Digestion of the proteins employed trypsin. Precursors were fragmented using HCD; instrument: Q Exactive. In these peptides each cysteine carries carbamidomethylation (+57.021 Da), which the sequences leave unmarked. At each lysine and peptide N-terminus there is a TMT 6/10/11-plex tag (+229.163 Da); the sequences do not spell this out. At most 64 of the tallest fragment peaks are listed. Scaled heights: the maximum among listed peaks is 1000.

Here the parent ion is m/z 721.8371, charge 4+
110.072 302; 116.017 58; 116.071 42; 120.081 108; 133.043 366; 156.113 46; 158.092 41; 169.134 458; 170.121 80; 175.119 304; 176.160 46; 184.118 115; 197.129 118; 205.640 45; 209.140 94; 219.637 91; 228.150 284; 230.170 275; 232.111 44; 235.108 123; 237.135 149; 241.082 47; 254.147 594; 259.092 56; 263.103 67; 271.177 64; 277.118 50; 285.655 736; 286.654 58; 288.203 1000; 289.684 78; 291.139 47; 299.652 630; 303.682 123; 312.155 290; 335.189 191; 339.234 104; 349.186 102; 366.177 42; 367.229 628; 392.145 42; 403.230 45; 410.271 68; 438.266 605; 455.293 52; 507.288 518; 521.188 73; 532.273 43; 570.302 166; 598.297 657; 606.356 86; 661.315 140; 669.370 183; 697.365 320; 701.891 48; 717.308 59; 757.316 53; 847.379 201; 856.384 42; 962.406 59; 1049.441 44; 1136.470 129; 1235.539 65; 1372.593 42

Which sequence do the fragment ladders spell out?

Given a precursor m/z of 721.8371 and a charge of 4+, the neutral mass equals 2883.319 Da.

Take water plus a proton (19.018) as the start and read the y series from the C-terminus:
y1 175.119: +156.101 = R
y2 288.203: +113.084 = L/I
y3 403.230: +115.027 = D
y4 532.273: +129.043 = E
y5 661.315: +129.042 = E
y ion 847.379: +186.064 = a gap consistent with W, or A + D, or E + G
y ion 962.406: +115.027 = maybe D
y ion 1049.441: +87.035 = S
y ion 1136.470: +87.029 = S
y ion 1235.539: +99.069 = V
y ion 1372.593: +137.054 = H
Difference between MH+ and the last y ion: 1511.73 = residues left unassigned

With a proton (1.007) as the starting point, the b ladder from the N-terminus reads:
b1 367.229: +366.222 = H with the terminal +229.16
b2 438.266: +71.037 = A
b3 598.297: +160.031 = C(+57.02)
b4 697.365: +99.068 = V

From b 697.365, y 1372.593 and the neutral mass: 815.38 = residues left unassigned

That gives HACV[815.38 Da]HVSS[115.027 Da][186.064 Da]EEDLR; these steps do not settle the rest. Leu and Ile weigh the same, so both are written L.

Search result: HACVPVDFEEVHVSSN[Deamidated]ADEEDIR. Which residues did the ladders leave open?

The gap of 815.38 is PVDFEEV, calculated 815.370.
The gap of 115.027 is N[Deamidated], calculated 115.027.
The gap of 186.064 is AD, calculated 186.064.
Calculated mass 2883.318 Da; observed 2883.319 Da.

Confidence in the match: 0.99
Peak annotations: y2 288.203, b3 598.297, b3^2 299.652, b1 367.229, b2 438.266, internal-VP-CO 169.134, imm C(cam) 133.043, b4 697.365, y1 175.119, imm H 110.072, internal-PVD 312.155, cleaved tag 230.170, y7 847.379, a4 669.370, a3 570.302, internal-VH 237.135, y5 661.315, y10 1136.470, internal-DF-CO 235.108, internal-VP 197.129, b1^2 184.118, imm F 120.081, a1 339.234, b4^2 349.186, internal-VH-CO 209.140, b2^2 219.637, internal-DFEE 521.188, a2 410.271, internal-DF 263.103, y11 1235.539, y2-NH3 271.177, y8 962.406, internal-PVDFEE 717.308, internal-EE 259.092, internal-FE 277.118, internal-EE-H2O 241.082, y3 403.230, y9 1049.441, y4 532.273, y12 1372.593, internal-EVH 366.177, internal-DFE 392.145, y1-NH3 158.092